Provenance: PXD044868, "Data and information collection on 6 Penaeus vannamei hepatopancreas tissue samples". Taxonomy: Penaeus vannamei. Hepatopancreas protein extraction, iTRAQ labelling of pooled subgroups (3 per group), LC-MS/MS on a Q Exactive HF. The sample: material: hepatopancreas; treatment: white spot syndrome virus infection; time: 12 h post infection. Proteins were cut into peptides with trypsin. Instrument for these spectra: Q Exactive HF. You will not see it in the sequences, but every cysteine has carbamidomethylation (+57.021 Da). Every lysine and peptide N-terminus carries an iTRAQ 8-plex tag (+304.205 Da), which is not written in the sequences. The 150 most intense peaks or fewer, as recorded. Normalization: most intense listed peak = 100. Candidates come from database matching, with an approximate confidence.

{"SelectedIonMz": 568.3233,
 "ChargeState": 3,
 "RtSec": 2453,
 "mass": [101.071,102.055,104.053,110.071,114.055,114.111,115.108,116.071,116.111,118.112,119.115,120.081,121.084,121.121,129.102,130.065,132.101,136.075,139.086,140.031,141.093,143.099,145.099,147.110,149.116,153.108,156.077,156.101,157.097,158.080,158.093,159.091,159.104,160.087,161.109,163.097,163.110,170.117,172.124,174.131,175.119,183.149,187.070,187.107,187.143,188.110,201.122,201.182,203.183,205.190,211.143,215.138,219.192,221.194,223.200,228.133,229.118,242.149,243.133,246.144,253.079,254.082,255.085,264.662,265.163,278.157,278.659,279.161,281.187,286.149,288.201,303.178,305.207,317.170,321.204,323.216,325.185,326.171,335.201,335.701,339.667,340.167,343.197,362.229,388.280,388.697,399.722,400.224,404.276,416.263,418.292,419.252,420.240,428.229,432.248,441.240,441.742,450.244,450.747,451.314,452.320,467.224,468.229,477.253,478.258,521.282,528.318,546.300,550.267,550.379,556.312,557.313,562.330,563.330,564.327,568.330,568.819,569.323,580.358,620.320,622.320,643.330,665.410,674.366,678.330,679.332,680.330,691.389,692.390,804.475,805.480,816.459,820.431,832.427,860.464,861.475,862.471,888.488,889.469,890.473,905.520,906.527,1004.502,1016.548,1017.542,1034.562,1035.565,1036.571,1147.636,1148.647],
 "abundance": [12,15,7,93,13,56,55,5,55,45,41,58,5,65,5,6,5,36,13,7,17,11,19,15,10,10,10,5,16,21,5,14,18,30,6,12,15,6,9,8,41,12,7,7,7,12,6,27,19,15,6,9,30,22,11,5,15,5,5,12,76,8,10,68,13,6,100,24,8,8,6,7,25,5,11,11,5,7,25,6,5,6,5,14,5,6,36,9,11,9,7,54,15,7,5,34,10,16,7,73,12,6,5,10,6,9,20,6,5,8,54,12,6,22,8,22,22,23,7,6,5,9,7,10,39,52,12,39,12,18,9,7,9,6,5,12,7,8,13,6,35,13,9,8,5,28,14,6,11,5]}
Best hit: GGHLETLQFLQR, probability 0.99
Modified residues: only the fixed ones; Elemental formula: C69[13C]7H123N22[15N]O21; Calculated monoisotopic mass: 1701.9469 Da; Matched intensity: 46%; Bonds covered: 11 of 11; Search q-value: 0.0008; Protein match: Ankyrin repeat protein (C7M84_011260, A0A423T1M9); Location: 30-41; Species: Penaeus vannamei; Neutral mass: 1701.948 Da; Residues whose order the peaks leave open: none
Matched peaks:
101.071: imm. Q
102.055: imm. E
110.071: imm. H
114.111: reporter
115.108: reporter
116.111: reporter
118.112: reporter
119.115: reporter
121.121: reporter
158.093: y1-NH3
175.119: y1
278.659: b3++
279.161: b3++ M+1
286.149: y2-NH3
303.178: y2
325.185: int TLQ-H2O
335.201: b4++
335.701: b4++ M+1
343.197: int TLQ
362.229: b1
399.722: b5++
400.224: b5++ M+1
416.263: y3
419.252: b2
441.240: b6-H2O++
441.742: b6-H2O++ M+1
450.244: b6++
450.747: b6++ M+1
528.318: a3
546.300: y4-NH3
556.312: b3
557.313: b3 M+1
562.330: precursor-H2O+++
563.330: y4
674.366: y5-NH3
691.389: y5
692.390: y5 M+1
804.475: y6
805.480: y6 M+1
888.488: y7-NH3
905.520: y7
906.527: y7 M+1
1016.548: y8-H2O
1034.562: y8
1035.565: y8 M+1
1036.571: y8 M+2
1147.636: y9
1148.647: y9 M+1